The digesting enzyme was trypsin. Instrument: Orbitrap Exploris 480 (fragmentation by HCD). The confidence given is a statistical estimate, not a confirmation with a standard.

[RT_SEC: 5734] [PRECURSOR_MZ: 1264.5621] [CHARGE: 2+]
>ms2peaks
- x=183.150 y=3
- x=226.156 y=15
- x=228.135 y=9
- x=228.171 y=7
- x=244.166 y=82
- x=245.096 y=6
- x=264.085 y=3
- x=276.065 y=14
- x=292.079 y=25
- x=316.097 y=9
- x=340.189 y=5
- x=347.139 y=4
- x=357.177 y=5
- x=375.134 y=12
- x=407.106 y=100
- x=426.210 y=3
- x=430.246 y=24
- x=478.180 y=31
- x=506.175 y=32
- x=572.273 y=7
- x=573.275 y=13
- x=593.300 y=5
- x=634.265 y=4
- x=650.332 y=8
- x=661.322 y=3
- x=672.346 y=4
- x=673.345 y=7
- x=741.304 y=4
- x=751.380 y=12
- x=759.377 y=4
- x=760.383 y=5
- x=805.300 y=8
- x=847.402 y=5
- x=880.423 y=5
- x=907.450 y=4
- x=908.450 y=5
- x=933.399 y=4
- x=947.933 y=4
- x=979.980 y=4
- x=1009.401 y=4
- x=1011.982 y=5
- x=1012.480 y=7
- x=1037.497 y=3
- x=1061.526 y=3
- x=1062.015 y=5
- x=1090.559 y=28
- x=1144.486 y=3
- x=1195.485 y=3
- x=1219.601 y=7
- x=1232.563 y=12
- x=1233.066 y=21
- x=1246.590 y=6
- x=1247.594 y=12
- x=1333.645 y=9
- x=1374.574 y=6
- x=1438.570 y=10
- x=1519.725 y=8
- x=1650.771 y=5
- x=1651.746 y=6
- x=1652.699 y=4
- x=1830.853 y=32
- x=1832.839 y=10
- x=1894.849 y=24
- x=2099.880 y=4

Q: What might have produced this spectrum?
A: MC[Carbamidomethyl]DVKPM[Oxidation]MWNEPLETGYWPK (95%)

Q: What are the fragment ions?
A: 244.166: y2, 430.246: y3, 650.332: y5, 751.380: y6, 880.423: y7, 1090.559: y9, 1219.601: y10, 1333.645: y11, 1519.725: y12, 1650.771: y13, 1894.849: y15, 947.933: y15²⁺, 1011.982: y16²⁺, 292.079: b2, 407.106: b3, 506.175: b4, 634.265: b5, 1009.401: b8, 1195.485: b9, 1438.570: b11, 226.156: y2-H2O, 1830.853: y15-CH4SO, 979.980: y16-CH4SO²⁺, 1374.574: b11-CH4SO, 264.085: a2, 478.180: a4, 1232.563: precursor-CH4SO²⁺, 228.171: internal-VK, 245.096: internal-PM[Oxidation], 276.065: internal-C[Carbamidomethyl]D, 340.189: internal-EPL, 375.134: internal-C[Carbamidomethyl]DV, 661.322: internal-PLETGY, 805.300: internal-PM[Oxidation]MWNE, 1012.480: y16²⁺+i, 1233.066: precursor-CH4SO²⁺+i

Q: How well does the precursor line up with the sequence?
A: From the calculated m/z, 1264.5595, an error of +2.1 ppm follows.

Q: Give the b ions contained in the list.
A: b2, b3, b4, b5, b8, b9 and b11.

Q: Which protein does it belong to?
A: Sex-specific storage-protein 1 (SP1, P09179), residues 288 to 307 (not unique: other genes encoding it, 1).

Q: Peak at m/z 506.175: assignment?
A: The signal at m/z 506.175 is annotated b4: the first 4 residues (MCDV), charge 1+.